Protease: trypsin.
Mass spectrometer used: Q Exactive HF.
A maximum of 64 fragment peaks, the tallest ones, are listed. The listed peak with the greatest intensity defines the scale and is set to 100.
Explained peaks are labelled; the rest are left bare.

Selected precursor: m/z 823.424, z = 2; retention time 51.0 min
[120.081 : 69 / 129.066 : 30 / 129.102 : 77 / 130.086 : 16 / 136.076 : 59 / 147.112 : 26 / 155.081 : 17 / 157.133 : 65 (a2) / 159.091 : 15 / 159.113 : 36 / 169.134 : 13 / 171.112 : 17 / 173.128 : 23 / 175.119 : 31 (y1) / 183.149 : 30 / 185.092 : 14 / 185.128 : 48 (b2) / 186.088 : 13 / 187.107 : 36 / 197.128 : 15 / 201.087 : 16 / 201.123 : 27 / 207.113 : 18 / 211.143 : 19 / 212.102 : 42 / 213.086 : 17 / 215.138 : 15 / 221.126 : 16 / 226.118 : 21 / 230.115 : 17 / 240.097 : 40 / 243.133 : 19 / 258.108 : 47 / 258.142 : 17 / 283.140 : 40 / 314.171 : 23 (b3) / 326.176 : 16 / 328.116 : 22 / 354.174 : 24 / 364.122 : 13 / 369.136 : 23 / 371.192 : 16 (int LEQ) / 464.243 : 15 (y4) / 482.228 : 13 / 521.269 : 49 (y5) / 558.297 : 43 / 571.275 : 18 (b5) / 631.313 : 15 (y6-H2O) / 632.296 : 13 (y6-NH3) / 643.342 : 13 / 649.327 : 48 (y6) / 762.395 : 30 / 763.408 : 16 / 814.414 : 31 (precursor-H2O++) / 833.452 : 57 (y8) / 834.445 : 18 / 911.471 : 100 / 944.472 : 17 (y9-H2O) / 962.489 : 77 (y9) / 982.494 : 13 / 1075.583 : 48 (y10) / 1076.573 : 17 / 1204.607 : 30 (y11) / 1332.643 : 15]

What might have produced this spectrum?
ALEQEIEALQGSTTR 0.99

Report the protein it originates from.
Septin (ALT_6225, A0AAN4TC30, Aspergillus lentulus), residues 365 to 379.

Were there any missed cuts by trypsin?
No.

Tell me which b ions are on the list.
b2, b3 and b5.

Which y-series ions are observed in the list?
y1, y4, y5, y6, y8, y9, y10 and y11.